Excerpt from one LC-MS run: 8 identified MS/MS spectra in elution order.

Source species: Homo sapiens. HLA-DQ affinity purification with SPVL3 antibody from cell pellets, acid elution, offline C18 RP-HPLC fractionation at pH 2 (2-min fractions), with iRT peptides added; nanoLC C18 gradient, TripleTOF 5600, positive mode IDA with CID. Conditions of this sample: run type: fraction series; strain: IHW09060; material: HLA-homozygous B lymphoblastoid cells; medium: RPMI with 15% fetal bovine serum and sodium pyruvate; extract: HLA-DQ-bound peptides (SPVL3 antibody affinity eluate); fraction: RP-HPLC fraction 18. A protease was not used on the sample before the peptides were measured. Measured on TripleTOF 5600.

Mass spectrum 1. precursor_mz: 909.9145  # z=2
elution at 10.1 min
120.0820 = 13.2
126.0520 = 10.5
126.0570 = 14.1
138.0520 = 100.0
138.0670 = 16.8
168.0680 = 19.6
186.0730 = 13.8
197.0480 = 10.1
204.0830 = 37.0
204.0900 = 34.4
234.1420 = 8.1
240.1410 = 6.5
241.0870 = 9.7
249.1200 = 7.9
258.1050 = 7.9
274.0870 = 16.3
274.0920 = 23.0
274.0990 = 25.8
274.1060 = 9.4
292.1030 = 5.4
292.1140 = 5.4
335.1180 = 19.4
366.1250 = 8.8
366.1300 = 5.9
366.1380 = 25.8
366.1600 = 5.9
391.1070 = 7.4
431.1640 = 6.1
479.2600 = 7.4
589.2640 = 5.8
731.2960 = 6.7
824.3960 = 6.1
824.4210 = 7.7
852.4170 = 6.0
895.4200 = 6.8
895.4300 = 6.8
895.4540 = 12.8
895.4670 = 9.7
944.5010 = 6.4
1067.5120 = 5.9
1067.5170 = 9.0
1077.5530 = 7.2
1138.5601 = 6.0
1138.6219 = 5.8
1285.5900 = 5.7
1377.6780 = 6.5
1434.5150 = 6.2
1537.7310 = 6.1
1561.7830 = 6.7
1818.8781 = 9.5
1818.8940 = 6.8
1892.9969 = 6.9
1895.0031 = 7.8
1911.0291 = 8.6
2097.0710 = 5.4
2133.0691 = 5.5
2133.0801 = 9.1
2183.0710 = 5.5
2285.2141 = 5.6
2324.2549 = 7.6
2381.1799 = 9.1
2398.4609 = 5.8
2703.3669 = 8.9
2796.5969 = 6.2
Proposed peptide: FEQEM[Oxidation]ATAASSSSLEKS
Est. probability: 90%
Formula: C74H119N19O32S; Share of listed intensity explained: 9%; Bonds covered: 6 of 16; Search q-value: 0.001
Explained peaks: y2 +KS = 234.1420, y8 = 824.3960, y9 +A = 895.4300, y11 +TA = 1067.5170, y12 +A = 1138.5601, y13 +M[Oxidation] = 1285.5900, a2 = 249.1200, immonium F = 120.0820

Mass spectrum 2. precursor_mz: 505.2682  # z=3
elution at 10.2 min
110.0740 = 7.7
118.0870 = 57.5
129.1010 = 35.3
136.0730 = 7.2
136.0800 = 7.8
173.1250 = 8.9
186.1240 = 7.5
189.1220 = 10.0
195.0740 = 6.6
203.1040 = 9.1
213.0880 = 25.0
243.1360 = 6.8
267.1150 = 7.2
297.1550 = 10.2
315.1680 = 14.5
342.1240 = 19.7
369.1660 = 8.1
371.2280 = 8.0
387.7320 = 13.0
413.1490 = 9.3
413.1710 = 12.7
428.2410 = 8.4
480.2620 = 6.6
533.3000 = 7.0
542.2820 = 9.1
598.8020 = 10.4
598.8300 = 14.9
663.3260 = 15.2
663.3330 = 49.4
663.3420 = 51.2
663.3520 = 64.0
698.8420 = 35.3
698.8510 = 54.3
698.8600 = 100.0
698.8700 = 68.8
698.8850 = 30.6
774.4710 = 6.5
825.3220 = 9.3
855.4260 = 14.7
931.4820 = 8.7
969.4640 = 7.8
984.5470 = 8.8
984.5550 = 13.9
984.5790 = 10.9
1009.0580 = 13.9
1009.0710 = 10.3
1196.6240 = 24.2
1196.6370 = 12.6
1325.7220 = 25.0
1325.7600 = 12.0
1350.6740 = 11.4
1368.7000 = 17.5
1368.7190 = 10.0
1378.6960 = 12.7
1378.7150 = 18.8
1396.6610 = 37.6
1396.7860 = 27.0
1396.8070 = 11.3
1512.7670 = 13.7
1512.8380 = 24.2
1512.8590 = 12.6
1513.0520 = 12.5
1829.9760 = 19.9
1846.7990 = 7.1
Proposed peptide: GKELNKSINPDEAV
Est. probability: 99%
Formula: C64H108N18O24; Share of listed intensity explained: 28%; Bonds covered: 8 of 13; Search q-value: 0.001
Explained peaks: y1 +V = 118.0870, y2 +A = 189.1220, b2 +GK = 186.1240, b3 +E = 315.1680, b4 +L = 428.2410, b5 +N = 542.2820, b9 = 984.5470, b11 +PD = 1196.6240, b11++ = 598.8300, b12++ +E = 663.3420, b13++ +A = 698.8600, b3-H2O = 297.1550, b13-H2O = 1378.6960, internal KEL = 371.2280, internal PDEA = 413.1710

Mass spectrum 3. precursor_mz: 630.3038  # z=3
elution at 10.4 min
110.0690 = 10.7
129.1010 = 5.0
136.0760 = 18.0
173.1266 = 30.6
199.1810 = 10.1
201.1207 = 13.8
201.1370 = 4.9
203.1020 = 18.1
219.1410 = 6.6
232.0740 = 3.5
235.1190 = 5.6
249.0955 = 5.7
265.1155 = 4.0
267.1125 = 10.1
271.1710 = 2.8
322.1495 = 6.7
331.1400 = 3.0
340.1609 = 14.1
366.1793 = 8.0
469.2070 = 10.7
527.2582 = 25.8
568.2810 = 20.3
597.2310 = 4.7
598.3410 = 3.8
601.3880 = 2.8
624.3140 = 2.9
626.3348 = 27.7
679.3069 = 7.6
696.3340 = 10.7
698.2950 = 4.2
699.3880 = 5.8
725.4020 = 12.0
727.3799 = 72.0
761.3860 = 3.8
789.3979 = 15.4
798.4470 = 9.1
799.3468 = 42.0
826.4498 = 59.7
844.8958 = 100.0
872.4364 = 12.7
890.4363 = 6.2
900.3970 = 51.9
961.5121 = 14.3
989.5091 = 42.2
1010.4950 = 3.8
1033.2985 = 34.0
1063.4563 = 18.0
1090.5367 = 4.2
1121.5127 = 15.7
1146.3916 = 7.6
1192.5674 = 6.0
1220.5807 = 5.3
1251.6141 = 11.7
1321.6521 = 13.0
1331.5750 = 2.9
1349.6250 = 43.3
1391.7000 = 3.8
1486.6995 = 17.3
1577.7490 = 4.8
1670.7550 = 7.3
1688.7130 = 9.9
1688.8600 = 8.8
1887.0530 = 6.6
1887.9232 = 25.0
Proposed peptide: TVPRSGEVYTCQVEHPS
Est. probability: 99%
Formula: C80H125N23O28S; Share of listed intensity explained: 70%; Bonds covered: 11 of 16; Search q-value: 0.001
Explained peaks: y2 +PS = 203.1020, y3 +H = 340.1609, y4 +E = 469.2070, y5 +V = 568.2810, y6 +Q = 696.3340, y7 +C = 799.3468, y8 +T = 900.3970, y9 +Y = 1063.4563, y15++ = 844.8958, b2 +TV = 201.1207, b6 = 598.3410, b7 +E = 727.3799, b8 +V = 826.4498, b9 +Y = 989.5091, b10 +T = 1090.5367, b12 +CQ = 1321.6521, y3-H2O = 322.1495, y6-NH3 = 679.3069, y12-NH3 = 1331.5750, y15-H2O = 1670.7550, a2 = 173.1266, a7 = 699.3880, a8 = 798.4470, a9 = 961.5121, precursor-H2O+++ = 624.3140, internal CQ = 232.0740, internal HP = 235.1190, internal EH-H2O = 249.0955, internal YT = 265.1155, internal EH = 267.1125, internal CQV = 331.1400, internal VEH = 366.1793, internal PRSGE = 527.2582, internal PRSGEV = 626.3348, immonium H = 110.0690, immonium Y = 136.0760

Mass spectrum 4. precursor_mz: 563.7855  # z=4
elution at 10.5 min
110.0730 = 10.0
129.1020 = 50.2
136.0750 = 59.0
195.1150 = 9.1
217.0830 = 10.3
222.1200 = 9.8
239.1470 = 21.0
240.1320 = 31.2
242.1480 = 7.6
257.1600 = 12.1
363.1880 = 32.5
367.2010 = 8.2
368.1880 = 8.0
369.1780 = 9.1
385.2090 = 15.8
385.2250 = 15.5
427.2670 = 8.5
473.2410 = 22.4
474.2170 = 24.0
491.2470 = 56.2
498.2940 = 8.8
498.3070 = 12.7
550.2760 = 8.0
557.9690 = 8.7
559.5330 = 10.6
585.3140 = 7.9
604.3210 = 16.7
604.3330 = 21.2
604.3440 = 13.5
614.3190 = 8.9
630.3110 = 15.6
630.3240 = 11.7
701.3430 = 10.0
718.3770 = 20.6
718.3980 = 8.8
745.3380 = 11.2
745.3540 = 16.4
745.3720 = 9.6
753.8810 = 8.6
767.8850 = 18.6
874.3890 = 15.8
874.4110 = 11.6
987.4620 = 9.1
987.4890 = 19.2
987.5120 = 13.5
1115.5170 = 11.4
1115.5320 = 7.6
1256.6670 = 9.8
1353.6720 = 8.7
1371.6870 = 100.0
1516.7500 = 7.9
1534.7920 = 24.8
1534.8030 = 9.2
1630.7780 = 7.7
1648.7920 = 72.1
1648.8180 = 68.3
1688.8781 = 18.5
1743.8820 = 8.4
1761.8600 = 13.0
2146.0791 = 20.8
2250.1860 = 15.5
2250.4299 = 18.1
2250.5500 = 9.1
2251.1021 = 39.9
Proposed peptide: AGKQLEDGRTLSDYNIQKES
Est. probability: 99%
Formula: C94H154N28O36; Share of listed intensity explained: 56%; Bonds covered: 10 of 19; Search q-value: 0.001
Explained peaks: y3 +KES = 363.1880, y4 +Q = 491.2470, y5 +I = 604.3330, y6 +N = 718.3770, b3 +AGK = 257.1600, b4 +Q = 385.2250, b5 +L = 498.3070, b11++ = 585.3140, b12 +S = 1256.6670, b13 +D = 1371.6870, b14 +Y = 1534.7920, b14++ = 767.8850, b15 +N = 1648.7920, b15+++ = 550.2760, b16 +I = 1761.8600, y2-H2O = 217.0830, y4-H2O = 473.2410, y4-NH3 = 474.2170, y6-NH3 = 701.3430, b3-H2O = 239.1470, b3-NH3 = 240.1320, b4-H2O = 367.2010, b4-NH3 = 368.1880, b13-H2O = 1353.6720, b14-H2O = 1516.7500, b15-H2O = 1630.7780, b16-H2O = 1743.8820, precursor-NH3++++ = 559.5330, internal QL = 242.1480, internal GKQL = 427.2670, immonium Y = 136.0750

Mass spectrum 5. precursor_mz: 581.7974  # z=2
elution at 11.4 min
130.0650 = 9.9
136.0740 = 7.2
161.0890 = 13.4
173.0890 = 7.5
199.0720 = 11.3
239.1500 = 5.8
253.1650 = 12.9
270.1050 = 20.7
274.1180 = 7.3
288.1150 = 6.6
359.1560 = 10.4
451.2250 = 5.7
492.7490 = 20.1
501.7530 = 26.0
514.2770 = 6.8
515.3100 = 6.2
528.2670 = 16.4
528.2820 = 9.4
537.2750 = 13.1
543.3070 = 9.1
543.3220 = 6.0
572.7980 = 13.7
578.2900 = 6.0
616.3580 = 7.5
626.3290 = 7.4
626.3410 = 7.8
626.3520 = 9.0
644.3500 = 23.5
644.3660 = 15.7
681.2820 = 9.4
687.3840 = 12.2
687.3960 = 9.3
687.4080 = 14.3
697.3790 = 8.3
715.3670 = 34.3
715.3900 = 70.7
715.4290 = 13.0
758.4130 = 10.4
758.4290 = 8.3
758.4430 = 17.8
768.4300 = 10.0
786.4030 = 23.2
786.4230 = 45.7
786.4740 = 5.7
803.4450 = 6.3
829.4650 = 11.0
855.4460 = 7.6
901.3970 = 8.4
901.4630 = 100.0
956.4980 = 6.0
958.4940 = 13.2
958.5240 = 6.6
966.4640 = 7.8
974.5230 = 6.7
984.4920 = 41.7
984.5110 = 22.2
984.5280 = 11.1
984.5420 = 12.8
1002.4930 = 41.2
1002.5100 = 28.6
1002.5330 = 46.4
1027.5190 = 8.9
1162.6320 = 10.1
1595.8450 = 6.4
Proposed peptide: LRSWTAADTAA
Est. probability: 99%
Formula: C50H79N15O17; Share of listed intensity explained: 55%; Bonds covered: 7 of 10; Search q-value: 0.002
Explained peaks: y2 +AA = 161.0890, b4 = 543.3070, b5 +T = 644.3500, b6 +A = 715.3900, b7 +A = 786.4230, b8 +D = 901.4630, b8++ = 451.2250, b9 +T = 1002.4930, b9++ = 501.7530, b10++ +A = 537.2750, y4-H2O = 359.1560, b2-NH3 = 253.1650, b5-H2O = 626.3410, b6-H2O = 697.3790, b7-H2O = 768.4300, b9-H2O = 984.4920, b9-H2O++ = 492.7490, b10-H2O++ = 528.2670, a4 = 515.3100, a5 = 616.3580, a6 = 687.3960, a7 = 758.4290, precursor-H2O++ = 572.7980, internal TA = 173.0890, internal ADT-H2O = 270.1050, internal SW = 274.1180, internal ADT = 288.1150

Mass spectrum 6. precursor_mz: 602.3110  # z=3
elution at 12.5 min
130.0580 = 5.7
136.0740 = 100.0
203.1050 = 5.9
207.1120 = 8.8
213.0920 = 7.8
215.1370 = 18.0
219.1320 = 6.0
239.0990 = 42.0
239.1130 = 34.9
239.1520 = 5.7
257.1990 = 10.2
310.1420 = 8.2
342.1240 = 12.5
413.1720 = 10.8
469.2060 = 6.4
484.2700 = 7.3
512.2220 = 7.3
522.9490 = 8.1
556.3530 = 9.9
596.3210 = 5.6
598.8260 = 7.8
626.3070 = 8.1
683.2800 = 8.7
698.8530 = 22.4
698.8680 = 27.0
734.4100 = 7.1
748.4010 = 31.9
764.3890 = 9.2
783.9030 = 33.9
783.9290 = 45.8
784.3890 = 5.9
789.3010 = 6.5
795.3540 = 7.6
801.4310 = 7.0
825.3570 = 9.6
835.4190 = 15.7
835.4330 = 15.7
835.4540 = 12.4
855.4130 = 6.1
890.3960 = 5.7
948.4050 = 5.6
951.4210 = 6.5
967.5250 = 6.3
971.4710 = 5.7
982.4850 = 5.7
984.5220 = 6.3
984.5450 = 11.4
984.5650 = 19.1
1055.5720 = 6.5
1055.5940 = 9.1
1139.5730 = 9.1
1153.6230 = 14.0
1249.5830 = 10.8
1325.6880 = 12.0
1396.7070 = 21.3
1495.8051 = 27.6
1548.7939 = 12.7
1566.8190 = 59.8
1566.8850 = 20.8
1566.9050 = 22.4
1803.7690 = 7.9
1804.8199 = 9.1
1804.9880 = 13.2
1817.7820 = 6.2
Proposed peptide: GKELNKSINPDEAVAYG
Est. probability: 90%
Formula: C78H125N21O28; Share of listed intensity explained: 45%; Bonds covered: 6 of 16; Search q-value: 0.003
Explained peaks: y2 +YG = 239.0990, y3 +A = 310.1420, b9 = 984.5450, b11++ +PD = 598.8260, b12 +E = 1325.6880, b13 +A = 1396.7070, b13++ = 698.8530, b14 +V = 1495.8051, b14++ = 748.4010, b15 +A = 1566.8190, b15++ = 783.9030, b9-NH3 = 967.5250, b9-NH3++ = 484.2700, b15-H2O = 1548.7939, precursor-H2O+++ = 596.3210, internal PD = 213.0920, internal PDEA = 413.1720, immonium Y = 136.0740

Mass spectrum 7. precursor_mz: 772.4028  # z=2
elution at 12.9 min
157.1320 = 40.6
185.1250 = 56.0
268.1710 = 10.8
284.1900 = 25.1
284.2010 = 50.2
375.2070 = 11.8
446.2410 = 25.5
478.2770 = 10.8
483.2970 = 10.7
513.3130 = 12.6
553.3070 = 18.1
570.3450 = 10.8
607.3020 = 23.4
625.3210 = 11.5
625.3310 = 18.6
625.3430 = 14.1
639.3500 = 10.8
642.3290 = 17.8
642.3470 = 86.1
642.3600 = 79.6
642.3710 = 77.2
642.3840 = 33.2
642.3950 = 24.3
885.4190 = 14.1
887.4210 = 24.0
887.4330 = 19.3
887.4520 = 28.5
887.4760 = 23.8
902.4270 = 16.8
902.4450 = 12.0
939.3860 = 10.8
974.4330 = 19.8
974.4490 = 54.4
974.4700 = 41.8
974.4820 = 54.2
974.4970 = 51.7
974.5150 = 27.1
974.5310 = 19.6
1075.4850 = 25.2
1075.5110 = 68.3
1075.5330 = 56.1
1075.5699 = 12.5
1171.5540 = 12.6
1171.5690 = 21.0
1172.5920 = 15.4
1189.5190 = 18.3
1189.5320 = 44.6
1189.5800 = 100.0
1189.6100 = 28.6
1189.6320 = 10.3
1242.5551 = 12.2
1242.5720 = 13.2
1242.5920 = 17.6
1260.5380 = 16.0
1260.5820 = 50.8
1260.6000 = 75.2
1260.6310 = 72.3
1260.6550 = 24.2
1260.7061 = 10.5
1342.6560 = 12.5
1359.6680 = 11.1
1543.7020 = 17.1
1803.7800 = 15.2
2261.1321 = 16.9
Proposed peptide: ALVANTSNMPVAARE
Est. probability: 99%
Formula: C64H110N20O22S; Share of listed intensity explained: 38%; Bonds covered: 9 of 14; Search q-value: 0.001; Protein match: V-type proton ATPase catalytic subunit A (ATP6V1A, P38606)
Explained peaks: y3 +ARE = 375.2070, y4 +A = 446.2410, y6 +PV = 642.3600, y8 +NM = 887.4330, y9 +S = 974.4700, y10 +T = 1075.5110, y11 +N = 1189.5800, y12 +A = 1260.6000, y13 +V = 1359.6680, b2 +AL = 185.1250, b3 +V = 284.2010, b6 +ANT = 570.3450, b9 +SNM = 902.4450, y6-NH3 = 625.3310, y11-H2O = 1171.5540, y12-H2O = 1242.5920, y13-NH3 = 1342.6560, b6-NH3 = 553.3070, b7-H2O = 639.3500, b9-NH3 = 885.4190, a2 = 157.1320, internal PVA = 268.1710

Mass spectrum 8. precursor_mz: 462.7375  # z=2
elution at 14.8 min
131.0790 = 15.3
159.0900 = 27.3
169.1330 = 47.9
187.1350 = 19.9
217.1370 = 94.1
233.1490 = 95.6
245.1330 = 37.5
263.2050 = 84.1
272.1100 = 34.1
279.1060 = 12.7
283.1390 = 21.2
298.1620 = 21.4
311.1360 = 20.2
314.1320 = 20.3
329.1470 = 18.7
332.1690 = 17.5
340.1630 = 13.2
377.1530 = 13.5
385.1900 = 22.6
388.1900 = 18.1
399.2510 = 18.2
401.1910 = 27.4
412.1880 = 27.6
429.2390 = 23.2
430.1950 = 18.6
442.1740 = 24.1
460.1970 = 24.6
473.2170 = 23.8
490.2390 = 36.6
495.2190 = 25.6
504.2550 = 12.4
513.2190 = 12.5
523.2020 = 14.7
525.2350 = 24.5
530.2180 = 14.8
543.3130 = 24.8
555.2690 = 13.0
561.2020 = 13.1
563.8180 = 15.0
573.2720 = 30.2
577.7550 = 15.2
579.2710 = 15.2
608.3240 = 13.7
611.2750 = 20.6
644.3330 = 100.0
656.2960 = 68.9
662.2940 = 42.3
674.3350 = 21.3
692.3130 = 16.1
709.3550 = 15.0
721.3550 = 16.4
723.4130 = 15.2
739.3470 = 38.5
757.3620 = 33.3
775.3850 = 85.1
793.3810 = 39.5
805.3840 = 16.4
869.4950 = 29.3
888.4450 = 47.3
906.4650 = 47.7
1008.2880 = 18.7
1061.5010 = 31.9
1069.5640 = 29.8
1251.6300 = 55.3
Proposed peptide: IMSASTTTL
Est. probability: 90%
Formula: C38H69N9O15S; Share of listed intensity explained: 27%; Bonds covered: 5 of 8; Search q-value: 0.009
Explained peaks: y2 +TL = 233.1490, b2 +IM = 245.1330, b3 +S = 332.1690, b5 +AS = 490.2390, b7 +TT = 692.3130, b8 +T = 793.3810, y5-H2O = 504.2550, b4-H2O = 385.1900, b6-H2O = 573.2720, b7-H2O = 674.3350, b8-H2O = 775.3850, a2 = 217.1370, internal MSAS = 377.1530